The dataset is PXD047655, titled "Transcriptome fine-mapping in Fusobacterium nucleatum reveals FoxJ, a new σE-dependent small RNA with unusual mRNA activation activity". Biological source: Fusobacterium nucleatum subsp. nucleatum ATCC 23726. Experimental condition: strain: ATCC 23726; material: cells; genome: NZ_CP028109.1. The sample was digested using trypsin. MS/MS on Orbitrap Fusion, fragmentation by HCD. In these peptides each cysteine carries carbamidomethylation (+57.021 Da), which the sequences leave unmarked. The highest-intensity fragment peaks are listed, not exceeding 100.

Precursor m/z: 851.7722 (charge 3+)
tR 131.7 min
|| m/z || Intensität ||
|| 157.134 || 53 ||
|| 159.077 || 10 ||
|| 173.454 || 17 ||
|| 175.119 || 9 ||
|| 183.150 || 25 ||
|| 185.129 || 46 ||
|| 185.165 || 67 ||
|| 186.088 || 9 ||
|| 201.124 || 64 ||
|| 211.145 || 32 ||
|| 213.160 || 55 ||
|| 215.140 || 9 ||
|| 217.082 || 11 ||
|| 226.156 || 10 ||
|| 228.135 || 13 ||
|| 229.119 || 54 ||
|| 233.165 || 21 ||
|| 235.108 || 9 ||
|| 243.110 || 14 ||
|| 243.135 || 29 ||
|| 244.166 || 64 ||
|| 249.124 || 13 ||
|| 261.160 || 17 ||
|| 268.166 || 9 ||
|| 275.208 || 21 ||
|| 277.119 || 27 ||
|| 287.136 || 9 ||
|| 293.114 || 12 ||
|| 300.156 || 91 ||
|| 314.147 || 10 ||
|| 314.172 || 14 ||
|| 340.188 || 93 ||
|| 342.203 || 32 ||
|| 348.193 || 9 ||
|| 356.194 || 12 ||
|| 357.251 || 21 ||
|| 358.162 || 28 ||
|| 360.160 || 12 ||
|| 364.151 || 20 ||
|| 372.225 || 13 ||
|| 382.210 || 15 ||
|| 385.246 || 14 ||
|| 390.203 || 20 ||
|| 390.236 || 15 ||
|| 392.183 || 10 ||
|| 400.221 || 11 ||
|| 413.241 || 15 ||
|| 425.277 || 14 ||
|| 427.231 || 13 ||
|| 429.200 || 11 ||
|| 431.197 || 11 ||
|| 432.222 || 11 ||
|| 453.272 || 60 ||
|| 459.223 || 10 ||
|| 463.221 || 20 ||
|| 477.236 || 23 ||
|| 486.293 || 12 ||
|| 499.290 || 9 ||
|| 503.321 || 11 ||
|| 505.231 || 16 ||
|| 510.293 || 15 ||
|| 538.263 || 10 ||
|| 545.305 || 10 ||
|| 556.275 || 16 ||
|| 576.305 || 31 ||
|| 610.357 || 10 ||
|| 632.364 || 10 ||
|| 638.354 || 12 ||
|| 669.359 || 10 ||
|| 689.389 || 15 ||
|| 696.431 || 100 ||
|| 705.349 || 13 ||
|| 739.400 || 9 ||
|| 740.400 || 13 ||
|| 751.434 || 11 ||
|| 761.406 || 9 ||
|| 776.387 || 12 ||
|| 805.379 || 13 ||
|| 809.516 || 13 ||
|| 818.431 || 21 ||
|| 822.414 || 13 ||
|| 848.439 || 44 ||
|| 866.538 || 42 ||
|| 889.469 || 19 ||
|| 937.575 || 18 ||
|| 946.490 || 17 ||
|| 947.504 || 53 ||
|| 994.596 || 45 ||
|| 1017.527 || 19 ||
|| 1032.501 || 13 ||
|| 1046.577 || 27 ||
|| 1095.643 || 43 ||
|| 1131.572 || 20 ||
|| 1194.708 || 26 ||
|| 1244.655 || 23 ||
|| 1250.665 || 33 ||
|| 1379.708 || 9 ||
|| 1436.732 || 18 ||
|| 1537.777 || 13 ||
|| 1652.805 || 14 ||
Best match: ALDIEFIVDTGEGFVVSEEIDKK 99%
PTMs: none | Molecular formula: C115H181N25O40 | Intensity explained: 26% | Bond coverage: 16 of 22 | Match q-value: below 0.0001 | Organism: Fusobacterium nucleatum | Neutral mass: 2552.295 Da | Stretches of unproven order: A1-L2, E5-V8, G13-F14
Fragment assignments:
157.134 → a2
185.129 → b2
275.208 → y2
300.156 → b3
358.162 → int. DIE
372.225 → y3-H2O
385.246 → a4
390.203 → int. IEF
390.236 → y3
413.241 → b4
486.293 → y4-NH3
503.321 → y4
505.231 → int. DIEF
632.364 → y5
761.406 → y6
848.439 → y7
947.504 → y8
1046.577 → y9
1250.665 → y11
1379.708 → y12
1436.732 → y13
1537.777 → y14
1652.805 → y15
Apparently also in the isolation window: IVEYALEAGANIIVTGAGLPLELPK (3+), giving b2 213.160, y2 244.166, b3 342.203, y3 357.251, b5 576.305, b6 689.389, y6 696.431, y7 809.516, b7 818.431, y8 866.538, b8 889.469, y9 937.575, b9 946.490, y10 994.596, b10 1017.527, y11 1095.643, b11 1131.572, y12 1194.708, b12 1244.655